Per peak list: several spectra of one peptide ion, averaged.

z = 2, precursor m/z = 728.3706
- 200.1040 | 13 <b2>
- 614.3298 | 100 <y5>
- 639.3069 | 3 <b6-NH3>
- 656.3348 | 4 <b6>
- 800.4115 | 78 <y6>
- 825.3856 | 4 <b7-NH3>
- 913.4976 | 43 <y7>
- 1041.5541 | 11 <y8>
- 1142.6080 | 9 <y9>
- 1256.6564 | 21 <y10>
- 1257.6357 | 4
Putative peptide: AQNTQLWPNLDR - confident, 99%
PTMs: none
Molecular formula: C63H98N20O20
Calculated monoisotopic mass: 1454.7266 Da
Matched intensity: 99%
Order not shown by the fragments: A1-Q2, P8-R12

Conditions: The specimen is from Zea mays. Ions fragmented via CID.